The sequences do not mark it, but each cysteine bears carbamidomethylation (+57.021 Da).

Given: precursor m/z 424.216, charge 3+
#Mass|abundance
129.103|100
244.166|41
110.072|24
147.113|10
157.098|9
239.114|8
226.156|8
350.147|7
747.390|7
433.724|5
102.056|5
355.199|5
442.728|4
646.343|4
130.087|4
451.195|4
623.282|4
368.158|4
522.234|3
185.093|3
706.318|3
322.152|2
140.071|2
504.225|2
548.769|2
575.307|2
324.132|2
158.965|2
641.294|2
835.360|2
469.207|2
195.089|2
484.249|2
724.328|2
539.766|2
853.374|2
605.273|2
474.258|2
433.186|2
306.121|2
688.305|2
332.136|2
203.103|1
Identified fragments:
y1 147.113
y2 244.166
y4 474.258
y5 575.307
y6 646.343
y7 747.390
y8++ 442.728
b2 157.098
y1-NH3 130.087
y2-H2O 226.156
y3-H2O 355.199
y8-H2O++ 433.724
y9-H2O++ 484.249
y10-H2O++ 548.769
a2 129.103
internal TT-H2O 185.093
internal TT 203.103
internal TH 239.114
internal ETH-H2O 350.147
internal ETH 368.158
internal ETHT 469.207
immonium E 102.056
immonium H 110.072
Call: GVETHTATTEPK
Certainty: secure
Elemental formula: C53H87N15O21; Intensity explained: 86%; Bonds covered: 8 of 11; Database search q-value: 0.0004; Neutral mass: 1269.626 Da; Termini: one end was not made by the enzyme; Order not shown by the fragments: G1-V2, E3-T4, T9-E10

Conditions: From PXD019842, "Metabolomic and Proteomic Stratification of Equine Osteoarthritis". Sampled organism(s): Equus caballus. Sample details: material: synovial fluid; extract: native (no depletion). Enzymatic digestion was performed using trypsin. Mass spectrometer used: Q Exactive.